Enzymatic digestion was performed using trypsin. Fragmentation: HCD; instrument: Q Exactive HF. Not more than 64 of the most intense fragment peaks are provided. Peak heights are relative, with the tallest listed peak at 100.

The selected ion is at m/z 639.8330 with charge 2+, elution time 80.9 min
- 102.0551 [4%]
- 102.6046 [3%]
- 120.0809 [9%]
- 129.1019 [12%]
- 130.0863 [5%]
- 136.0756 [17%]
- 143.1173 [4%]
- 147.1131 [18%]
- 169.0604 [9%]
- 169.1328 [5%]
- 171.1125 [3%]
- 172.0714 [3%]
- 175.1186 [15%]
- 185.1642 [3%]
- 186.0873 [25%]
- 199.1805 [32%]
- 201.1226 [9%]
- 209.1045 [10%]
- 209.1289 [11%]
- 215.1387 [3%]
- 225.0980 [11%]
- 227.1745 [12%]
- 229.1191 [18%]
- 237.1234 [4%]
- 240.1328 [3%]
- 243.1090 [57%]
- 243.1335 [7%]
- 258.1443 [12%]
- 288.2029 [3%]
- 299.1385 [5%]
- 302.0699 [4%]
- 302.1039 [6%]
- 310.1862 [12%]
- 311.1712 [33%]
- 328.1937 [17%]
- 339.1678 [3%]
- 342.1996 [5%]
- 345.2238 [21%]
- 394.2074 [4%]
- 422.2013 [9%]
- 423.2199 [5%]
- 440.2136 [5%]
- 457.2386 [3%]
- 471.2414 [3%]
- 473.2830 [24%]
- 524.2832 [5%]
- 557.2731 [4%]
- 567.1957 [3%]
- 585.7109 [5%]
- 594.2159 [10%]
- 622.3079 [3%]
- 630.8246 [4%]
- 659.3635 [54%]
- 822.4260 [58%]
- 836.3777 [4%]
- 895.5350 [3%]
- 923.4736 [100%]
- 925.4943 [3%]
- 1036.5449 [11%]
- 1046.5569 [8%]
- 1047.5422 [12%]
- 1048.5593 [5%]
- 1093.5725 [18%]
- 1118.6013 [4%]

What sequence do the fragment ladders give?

The precursor ion at m/z 639.8330 carries charge 2+, so its neutral mass is 1277.651 Da.

y ions in order from the C-terminus, measured from water plus a proton (19.018):
y1 175.1186: +156.1008 = R
y2 288.2029: +113.0843 = L/I
y3 345.2238: +57.0209 = G
y4 473.2830: +128.0592 = Q
y5 659.3635: +186.0805 = W
y6 822.4260: +163.0625 = Y
y7 923.4736: +101.0476 = T
y9 1093.5725: +170.0989 = a gap that fits A + V, or G + L/I (order open)
Taking the last y ion from MH+ leaves 185.09 = a gap that fits A + N, or G + Q (order open)

Reading from the N-terminal end, the b series starts at a proton (1.007):
b2 186.0873: +185.0800 = a gap that fits A + N, or G + Q (order open)
b3 243.1090: +57.0217 = G
b5 457.2386: +214.1296 = a gap that fits L/I + T (order open)

Between the cleavages of b 243.1090 and y 923.4736, by the precursor mass: 113.08 = L/I

Putting the steps together: <gap 185.0800>GLTYWQGLR. This is not a full sequence. Each L may be isoleucine.

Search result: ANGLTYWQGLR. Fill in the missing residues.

The gap of 185.0800 is AN, calculated 185.080.
Whole peptide: calculated 1277.652 Da, measured 1277.651.

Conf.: 99%
Peak assignments: 136.08 [imm Y], 143.12 [int. GL-CO], 169.06 [b2-NH3+], 171.11 [int. GL], 172.07 [int. NG], 175.12 [y1+], 186.09 [b2+], 215.14 [int. LT], 225.10 [b3-H2O+], 243.11 [b3+], 288.20 [y2+], 328.19 [y3-NH3+], 339.17 [b4-NH3+], 345.22 [y3+], 440.21 [b5-NH3+], 457.24 [b5+], 473.28 [y4+], 630.82 [p-H2O++], 659.36 [y5+], 822.43 [y6+], 923.47 [y7+], 1093.57 [y9+]